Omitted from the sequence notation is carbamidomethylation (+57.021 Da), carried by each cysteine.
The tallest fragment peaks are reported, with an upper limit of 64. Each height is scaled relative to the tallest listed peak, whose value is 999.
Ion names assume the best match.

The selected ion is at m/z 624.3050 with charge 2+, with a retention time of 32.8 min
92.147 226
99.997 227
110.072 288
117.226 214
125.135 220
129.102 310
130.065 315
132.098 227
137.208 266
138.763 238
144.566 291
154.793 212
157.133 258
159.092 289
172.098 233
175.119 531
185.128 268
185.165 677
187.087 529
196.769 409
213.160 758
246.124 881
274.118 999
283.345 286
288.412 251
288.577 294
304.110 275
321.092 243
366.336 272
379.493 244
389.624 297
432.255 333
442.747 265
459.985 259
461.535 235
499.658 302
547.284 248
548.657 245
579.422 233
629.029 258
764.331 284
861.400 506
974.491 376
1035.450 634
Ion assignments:
159.092 immonium W
175.119 y1
246.124 a2
274.118 b2
432.255 y3
547.284 y4
861.400 y7
974.491 y8
Top hit: SWLNAEDKER 99%
Mods: none | Elemental formula: C53H82N16O19 | Protein match: Sulfotransferase (LOC127373582, A0A8C4HRN8) | Position in protein: 171-180 | Species: Dicentrarchus labrax

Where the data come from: Biological source: Dicentrarchus labrax. Recorded for this sample: material: liver; time: 85 days of feeding. Protease: trypsin. The experiment used Q Exactive as its mass spectrometer.